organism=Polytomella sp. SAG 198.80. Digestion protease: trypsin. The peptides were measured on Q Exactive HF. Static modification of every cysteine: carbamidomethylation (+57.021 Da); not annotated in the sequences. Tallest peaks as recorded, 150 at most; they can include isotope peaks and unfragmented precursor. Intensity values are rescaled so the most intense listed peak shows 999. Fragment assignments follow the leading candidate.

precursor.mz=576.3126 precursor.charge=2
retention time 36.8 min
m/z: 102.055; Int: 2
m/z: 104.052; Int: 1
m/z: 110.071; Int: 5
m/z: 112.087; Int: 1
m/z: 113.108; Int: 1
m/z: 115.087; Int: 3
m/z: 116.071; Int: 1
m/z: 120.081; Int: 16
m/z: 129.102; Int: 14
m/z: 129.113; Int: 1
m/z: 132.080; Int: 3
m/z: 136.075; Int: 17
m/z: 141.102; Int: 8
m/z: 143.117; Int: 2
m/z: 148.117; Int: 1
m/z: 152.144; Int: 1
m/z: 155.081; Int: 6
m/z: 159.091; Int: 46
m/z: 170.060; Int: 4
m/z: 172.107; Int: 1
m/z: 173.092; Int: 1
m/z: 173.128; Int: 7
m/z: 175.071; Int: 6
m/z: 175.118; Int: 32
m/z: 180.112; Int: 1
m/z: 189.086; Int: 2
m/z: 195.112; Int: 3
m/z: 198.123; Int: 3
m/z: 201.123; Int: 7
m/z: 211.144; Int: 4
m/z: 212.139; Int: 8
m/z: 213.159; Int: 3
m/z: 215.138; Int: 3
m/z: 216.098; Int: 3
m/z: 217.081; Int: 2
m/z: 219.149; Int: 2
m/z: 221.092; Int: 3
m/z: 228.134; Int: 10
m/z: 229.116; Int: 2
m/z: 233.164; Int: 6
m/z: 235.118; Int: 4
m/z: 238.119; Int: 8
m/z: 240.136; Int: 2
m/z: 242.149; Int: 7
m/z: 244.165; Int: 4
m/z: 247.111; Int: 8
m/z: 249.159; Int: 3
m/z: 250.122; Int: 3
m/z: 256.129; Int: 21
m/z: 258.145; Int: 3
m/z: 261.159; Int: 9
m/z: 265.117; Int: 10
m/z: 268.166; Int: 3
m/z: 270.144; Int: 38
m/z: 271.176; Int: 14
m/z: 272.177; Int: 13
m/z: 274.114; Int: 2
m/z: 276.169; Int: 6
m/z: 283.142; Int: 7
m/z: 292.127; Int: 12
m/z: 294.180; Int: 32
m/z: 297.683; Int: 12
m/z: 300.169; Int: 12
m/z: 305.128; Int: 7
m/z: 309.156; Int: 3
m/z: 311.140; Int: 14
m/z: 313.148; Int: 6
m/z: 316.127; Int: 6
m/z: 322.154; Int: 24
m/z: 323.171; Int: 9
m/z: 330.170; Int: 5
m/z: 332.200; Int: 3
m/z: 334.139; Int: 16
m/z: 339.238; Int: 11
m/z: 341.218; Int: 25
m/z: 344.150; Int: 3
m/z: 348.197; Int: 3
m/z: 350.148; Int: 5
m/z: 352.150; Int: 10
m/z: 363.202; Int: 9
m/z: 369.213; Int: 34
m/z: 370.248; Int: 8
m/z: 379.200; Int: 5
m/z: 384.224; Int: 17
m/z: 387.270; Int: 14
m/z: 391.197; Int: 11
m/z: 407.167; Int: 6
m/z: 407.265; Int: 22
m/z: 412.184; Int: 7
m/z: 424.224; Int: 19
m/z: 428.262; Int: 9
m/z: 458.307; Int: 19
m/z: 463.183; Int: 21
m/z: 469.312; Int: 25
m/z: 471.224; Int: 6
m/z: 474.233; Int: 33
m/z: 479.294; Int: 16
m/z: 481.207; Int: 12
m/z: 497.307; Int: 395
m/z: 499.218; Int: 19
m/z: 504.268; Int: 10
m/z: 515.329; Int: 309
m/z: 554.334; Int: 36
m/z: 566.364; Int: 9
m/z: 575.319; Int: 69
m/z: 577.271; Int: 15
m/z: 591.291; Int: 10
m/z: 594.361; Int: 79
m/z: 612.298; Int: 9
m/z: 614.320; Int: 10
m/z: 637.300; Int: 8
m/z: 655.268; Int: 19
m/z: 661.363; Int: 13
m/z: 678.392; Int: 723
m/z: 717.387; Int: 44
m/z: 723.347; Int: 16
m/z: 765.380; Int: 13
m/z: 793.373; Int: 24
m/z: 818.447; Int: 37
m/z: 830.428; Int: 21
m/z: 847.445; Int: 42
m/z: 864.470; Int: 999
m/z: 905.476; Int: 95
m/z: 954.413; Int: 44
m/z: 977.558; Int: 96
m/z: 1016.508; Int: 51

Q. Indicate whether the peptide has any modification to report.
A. Negative.

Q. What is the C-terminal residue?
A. Residue: arginine (R).

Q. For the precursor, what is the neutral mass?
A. Subtract 1.00728 from the m/z and multiply the result by 2: 1150.611 Da.

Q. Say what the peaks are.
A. 175.118 = y1 +R | 387.270 = y3 +VL | 458.307 = y4 +A | 515.329 = y5 +G | 678.392 = y6 +Y | 864.470 = y7 +W | 977.558 = y8 +I | 175.071 = b2 +SS | 474.233 = b4 +IW | 637.300 = b5 +Y | 271.176 = y2-NH3 | 370.248 = y3-NH3 | 661.363 = y6-NH3 | 847.445 = y7-NH3 | 424.224 = y7-NH3++ | 270.144 = b3-H2O | 173.128 = SI-CO internal | 201.123 = SI internal | 213.159 = VL internal | 221.092 = YG internal | 228.134 = GAV internal | 272.177 = IW-CO internal | 292.127 = YGA internal | 300.169 = IW internal | 322.154 = WY-CO internal | 341.218 = GAVL internal | 350.148 = WY internal | 391.197 = YGAV internal | 112.087 = imm(R-NH3) | 129.113 = imm(R) | 136.075 = imm(Y) | 159.091 = imm(W)

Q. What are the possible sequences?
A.
1. SSIWYGAVLR | 0.99